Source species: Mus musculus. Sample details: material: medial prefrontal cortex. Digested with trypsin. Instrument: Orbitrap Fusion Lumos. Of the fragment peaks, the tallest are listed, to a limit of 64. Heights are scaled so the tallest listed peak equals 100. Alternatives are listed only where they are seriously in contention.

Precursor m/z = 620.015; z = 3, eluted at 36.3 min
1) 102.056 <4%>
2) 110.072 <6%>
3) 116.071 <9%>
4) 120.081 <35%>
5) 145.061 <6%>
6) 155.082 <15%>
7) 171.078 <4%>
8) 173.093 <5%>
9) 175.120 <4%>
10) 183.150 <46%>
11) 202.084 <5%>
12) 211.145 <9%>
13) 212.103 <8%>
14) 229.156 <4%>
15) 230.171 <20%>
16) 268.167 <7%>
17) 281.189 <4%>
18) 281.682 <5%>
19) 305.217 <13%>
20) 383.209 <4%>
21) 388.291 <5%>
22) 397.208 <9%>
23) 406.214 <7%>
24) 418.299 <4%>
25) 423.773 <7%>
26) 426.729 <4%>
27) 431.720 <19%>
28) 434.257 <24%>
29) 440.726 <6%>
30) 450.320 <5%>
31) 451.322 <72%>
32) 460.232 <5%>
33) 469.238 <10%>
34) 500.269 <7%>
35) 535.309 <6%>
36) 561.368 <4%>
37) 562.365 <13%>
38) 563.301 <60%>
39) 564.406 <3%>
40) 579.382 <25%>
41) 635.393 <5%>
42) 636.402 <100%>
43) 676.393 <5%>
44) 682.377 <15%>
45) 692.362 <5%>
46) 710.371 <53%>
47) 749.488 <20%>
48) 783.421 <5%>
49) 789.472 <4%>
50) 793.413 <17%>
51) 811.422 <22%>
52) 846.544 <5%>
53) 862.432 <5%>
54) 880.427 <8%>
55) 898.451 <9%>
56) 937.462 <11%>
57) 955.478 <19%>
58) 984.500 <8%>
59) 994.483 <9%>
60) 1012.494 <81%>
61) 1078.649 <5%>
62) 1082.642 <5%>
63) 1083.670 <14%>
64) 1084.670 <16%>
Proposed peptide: [TMTpro]-EEFTSGGPLGQK[TMTpro]
How sure: 0.99
Next best: none close
Mods: a TMTpro tag on the N-terminus and a TMTpro tag on K12
Elemental formula: C70[13C]14H134N16[15N]4O26
Intensity explained: 77%
Bonds covered: 11 of 11
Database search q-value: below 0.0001
Source protein: Platelet-activating factor acetylhydrolase IB subunit beta (Pafah1b1, P63005)
Organism: Mus musculus
Measured neutral mass: 1857.023 Da
Ion assignments: y1 = 451.32 | y2 = 579.38 | y3 = 636.40 | y4 = 749.49 | y5 = 846.54 | y5 2+ = 423.77 | b1 = 434.26 | b2 = 563.30 | b3 = 710.37 | b4 = 811.42 | b5 = 898.45 | b6 = 955.48 | b7 = 1012.49 | y2-H2O = 561.37 | y2-NH3 2+ = 281.68 | b3-H2O = 692.36 | b4-H2O = 793.41 | b6-H2O = 937.46 | b7-H2O = 994.48 | a2 = 535.31 | a3 = 682.38 | a4 = 783.42 | a7 = 984.50 | SG internal = 145.06 | GP internal = 155.08 | PL-CO internal = 183.15 | SGG internal = 202.08 | PL internal = 211.15 | GGP internal = 212.10 | GPL internal = 268.17 | imm E = 102.06 | imm F = 120.08 | intact tag = 305.22